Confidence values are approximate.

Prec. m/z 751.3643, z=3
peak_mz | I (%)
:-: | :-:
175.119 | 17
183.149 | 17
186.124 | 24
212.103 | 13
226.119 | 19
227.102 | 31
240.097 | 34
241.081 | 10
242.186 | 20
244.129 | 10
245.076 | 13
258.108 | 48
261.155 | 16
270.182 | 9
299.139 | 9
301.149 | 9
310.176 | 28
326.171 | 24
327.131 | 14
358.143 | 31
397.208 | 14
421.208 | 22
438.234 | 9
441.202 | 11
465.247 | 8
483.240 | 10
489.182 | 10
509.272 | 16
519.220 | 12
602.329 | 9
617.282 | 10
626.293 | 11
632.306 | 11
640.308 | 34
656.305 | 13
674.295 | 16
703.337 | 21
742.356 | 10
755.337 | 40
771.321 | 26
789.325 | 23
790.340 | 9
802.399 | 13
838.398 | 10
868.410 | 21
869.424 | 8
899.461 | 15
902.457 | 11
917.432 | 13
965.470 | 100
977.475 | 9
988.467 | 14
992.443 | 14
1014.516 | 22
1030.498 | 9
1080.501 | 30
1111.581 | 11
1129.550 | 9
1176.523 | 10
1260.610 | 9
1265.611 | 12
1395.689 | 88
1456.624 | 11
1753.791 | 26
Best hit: EQLKPEMMGKDPLDMAQYK, 0.99
Modified residues: none
Theoretical neutral mass: 2251.0687 Da
Precursor error: +1.1 ppm
Matched intensity: 43%
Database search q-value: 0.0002
Measured neutral mass: 2251.071 Da
Fragment annotation:
ion	m/z
y8	965.470
b2	258.108
y6	755.337
y5	640.308
b2-H2O	240.097
int PEM	358.143
y9	1080.501
y2	310.176
y15	1753.791
int DPL	326.171
y3-NH3	421.208
int PEMMGK	674.295
y4	509.272
int PLDMAQ	656.305
y11	1265.611
int PEMM	489.182
y8^2	483.240
b2-NH3	241.081
y3	438.234
int GKD	301.149

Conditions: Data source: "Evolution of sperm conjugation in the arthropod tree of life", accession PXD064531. Sample conditions: organism: Cuerna striata; material: spermatostyles (pooled from several males); extract: SDS-PAGE gel slice, in-gel tryptic digest; fraction: gel slice 3. Protein cleavage by trypsin. Recorded on Orbitrap Fusion Lumos.